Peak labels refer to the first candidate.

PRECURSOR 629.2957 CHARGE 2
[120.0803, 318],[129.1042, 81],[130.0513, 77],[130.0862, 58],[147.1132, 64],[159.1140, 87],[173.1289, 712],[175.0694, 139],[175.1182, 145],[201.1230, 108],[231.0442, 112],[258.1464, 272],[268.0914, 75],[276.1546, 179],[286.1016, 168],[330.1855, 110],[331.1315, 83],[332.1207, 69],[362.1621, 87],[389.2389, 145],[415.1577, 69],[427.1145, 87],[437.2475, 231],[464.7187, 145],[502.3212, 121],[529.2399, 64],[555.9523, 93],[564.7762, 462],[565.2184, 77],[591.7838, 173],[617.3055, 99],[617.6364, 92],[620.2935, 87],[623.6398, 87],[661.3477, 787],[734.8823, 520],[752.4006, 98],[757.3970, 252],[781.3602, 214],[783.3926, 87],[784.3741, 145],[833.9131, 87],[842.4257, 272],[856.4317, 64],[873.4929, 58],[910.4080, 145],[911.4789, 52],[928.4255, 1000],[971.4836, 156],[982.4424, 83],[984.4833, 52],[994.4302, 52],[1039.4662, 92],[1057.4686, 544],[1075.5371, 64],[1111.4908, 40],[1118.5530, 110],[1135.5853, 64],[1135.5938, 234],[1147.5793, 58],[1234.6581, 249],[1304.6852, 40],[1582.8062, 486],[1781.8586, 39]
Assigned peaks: {"y1 +K": 147.1132, "y2 +E": 276.1546, "y3 +I": 389.2389, "y4 +I": 502.3212, "y5 +C[Glutathione]": 910.4080, "y6 +F": 1057.4686, "y6^2+": 529.2399, "b2 +SI": 201.1230, "b6": 982.4424, "b7 +E": 1111.4908, "y1-NH3": 130.0862, "y2-H2O": 258.1464, "y6-H2O": 1039.4662, "b3-H2O": 330.1855, "a2": 173.1289, "precursor-H2O^2+": 620.2935, "immonium F": 120.0803}
Proposed sequence: SIFC[Glutathione]IIEK
Posterior probability: 0.45
Runners-up: SIFC[Glutathione]ILEK (0.45)
Observed mass: 1256.577 Da

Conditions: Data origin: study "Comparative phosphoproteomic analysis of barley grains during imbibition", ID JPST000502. Conditions of this sample: organism: Hordeum vulgare; strain: Golden Promise; material: embryo; extract: phosphopeptide enrichment (HAMMOC, titania). Digestion of the proteins employed trypsin. Recorded on TripleTOF 5600.